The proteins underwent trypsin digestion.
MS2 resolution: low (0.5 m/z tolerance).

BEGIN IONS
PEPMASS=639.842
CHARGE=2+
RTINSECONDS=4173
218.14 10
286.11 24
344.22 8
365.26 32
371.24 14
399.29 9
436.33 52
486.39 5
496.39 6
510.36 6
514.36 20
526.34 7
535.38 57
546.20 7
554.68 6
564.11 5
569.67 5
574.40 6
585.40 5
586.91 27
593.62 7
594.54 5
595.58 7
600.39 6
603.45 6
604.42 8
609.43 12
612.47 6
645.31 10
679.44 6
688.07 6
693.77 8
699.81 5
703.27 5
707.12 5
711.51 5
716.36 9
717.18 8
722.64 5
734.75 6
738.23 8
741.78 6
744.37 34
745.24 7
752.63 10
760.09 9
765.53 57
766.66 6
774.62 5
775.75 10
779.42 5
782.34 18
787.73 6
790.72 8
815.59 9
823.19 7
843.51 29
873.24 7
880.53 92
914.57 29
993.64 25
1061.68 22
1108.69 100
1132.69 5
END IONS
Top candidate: AVDLDMVVAFAK
Probability correct: 99%
Backbone bonds with an ion: 11 of 11; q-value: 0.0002; Observed mass: 1277.669 Da; Residues whose order the peaks leave open: none
Ion assignments: 1108.69 [y_10]; 880.53 [y_8]; 765.53 [y_7]; 535.38 [y_5]; 436.33 [y_4]; 744.37 [b_7]; 365.26 [y_3]; 843.51 [b_8]; 914.57 [b_9]; 993.64 [y_9]; 286.11 [b_3]; 1061.68 [b_10]; 514.36 [b_5]; 371.24 [a_4]; 218.14 [y_2]; 645.31 [b_6]; 399.29 [b_4]; 604.42 [y_11^2+]; 745.24 [b_7 isotope]; 766.66 [y_7 isotope]; 496.39 [b_5-H2O]; 1132.69 [b_11]; 486.39 [a_5]